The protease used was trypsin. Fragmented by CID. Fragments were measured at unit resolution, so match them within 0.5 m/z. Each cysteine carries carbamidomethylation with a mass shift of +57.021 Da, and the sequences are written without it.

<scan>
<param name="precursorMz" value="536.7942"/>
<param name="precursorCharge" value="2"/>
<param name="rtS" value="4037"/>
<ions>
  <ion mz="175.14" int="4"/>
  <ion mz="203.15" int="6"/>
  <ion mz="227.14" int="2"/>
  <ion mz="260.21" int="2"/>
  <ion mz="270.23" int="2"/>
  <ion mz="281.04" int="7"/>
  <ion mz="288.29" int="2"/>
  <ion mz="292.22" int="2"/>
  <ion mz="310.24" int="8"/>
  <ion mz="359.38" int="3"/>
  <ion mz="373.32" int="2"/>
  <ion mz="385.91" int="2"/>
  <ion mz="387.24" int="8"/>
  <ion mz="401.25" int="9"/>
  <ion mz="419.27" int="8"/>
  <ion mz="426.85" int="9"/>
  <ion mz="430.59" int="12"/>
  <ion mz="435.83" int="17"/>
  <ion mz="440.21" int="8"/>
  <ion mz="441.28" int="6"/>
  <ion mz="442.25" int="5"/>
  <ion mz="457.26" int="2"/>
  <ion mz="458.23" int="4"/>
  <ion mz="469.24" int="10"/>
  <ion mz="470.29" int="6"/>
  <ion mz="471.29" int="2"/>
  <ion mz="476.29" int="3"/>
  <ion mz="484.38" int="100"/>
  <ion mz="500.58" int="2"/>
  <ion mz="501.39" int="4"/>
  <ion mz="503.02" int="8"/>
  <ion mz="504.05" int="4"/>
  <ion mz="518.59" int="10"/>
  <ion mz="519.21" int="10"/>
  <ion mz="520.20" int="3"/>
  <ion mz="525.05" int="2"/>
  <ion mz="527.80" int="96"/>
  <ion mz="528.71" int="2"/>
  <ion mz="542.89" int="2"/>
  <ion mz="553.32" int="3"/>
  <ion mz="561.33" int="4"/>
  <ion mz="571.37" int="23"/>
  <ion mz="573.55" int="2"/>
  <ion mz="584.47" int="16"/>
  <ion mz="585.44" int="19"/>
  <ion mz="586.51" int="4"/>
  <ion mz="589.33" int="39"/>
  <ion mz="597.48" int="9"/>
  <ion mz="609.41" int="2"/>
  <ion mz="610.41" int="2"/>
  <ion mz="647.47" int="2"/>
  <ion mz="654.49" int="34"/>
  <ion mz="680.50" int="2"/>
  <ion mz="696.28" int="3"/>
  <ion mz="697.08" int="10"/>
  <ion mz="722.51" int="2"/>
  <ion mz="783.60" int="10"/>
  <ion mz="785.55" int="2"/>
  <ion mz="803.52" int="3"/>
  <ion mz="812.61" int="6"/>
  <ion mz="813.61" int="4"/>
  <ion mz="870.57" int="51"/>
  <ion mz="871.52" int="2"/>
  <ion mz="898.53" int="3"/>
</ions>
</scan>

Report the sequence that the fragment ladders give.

Neutral mass 1071.574 Da (precursor m/z 536.7942, 2+).

Reading the y ions from the C-terminus, with water plus a proton (19.018) as the start:
y2 288.29: +269.27 = tentatively L/I + R, order unknown
y3 387.24: +98.95 = V
y4 484.38: +97.14 = P
y5 597.48: +113.10 = L/I
y6 654.49: +57.01 = G
y7 783.60: +129.11 = E
y8 870.57: +86.97 = S
The whole peptide (MH+) lies 202.01 above the last y ion, matching tentatively A + M, or D + S, or T + T, order unknown

b series | from N-terminus | start H+ (1.007):
b2 203.15: +202.14 = tentatively A + M, or D + S, or T + T, order unknown
b4 419.27: +216.12 = tentatively D + T, or E + S, order unknown
b5 476.29: +57.02 = G
b6 589.33: +113.04 = L/I
b? 898.53: +309.20 = an open gap
MH+ less water exceeds the last b ion by 156.04, corresponding to R

Between the cleavages of b 898.53 and y 288.29, by the precursor mass: 113.23 = L/I

Result: [gap 202.14]SEGLPVLR, incomplete where a mass is shown. Any L could be I.

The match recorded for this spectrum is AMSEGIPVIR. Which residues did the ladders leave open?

- AM: calculated 202.078, observed 202.14
Total: 1071.575 Da calculated, 1071.574 Da from the precursor.

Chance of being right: 99%
Ions assigned: b2 (203.15) | y2 (288.29) | y3 (387.24) | b4-H2O (401.25) | b4 (419.27) | y8-H2O(2+) (426.85) | y8(2+) (435.83) | b5-H2O (458.23) | b5 (476.29) | y4 (484.38) | y9(2+) (501.39) | parent-H2O(2+) (527.80) | a6 (561.33) | b6-H2O (571.37) | b6 (589.33) | y5 (597.48) | y6 (654.49) | y7 (783.60) | y8 (870.57) | y8 M+1 (871.52) | b9 (898.53)